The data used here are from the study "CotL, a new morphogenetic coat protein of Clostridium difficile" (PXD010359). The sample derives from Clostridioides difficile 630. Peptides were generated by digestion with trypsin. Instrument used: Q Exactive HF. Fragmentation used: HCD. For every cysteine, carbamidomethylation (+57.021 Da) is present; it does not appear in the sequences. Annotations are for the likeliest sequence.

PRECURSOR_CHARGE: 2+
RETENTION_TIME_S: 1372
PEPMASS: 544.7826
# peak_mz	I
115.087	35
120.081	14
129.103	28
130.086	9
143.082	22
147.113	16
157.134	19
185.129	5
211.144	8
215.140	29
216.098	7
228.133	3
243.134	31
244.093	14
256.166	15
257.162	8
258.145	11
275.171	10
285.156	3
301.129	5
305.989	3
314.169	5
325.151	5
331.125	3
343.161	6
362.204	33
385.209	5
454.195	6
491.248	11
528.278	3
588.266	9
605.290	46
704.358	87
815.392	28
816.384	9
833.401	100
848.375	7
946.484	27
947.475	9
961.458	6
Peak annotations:
y1 +K	147.11
y2 +Q	275.17
y3 +S	362.20
y4 +E	491.25
y5 +N	605.29
y6 +V	704.36
y7 +E	833.40
y8 +I	946.48
b2 +AA	143.08
b3 +I	256.17
b4 +E	385.21
y1-H2O	129.10
y1-NH3	130.09
y2-H2O	257.16
y2-NH3	258.15
y5-NH3	588.27
y7-H2O	815.39
a2	115.09
int. AI-CO	157.13
int. AI	185.13
int. IE-CO	215.14
int. SQ	216.10
int. IE	243.13
int. NE	244.09
int. AIE	314.17
int. EVN-H2O	325.15
int. NES	331.13
int. EVN	343.16
Best hit: AAIEVNESQK
Est. probability: 0.99
Could also be: nothing close
Chemical formula: C45H77N13O18; Calculated monoisotopic mass: 1087.5510 Da; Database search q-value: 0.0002; Protein's organism: Clostridioides difficile; Precursor neutral mass: 1087.551 Da; Order taken from the database: none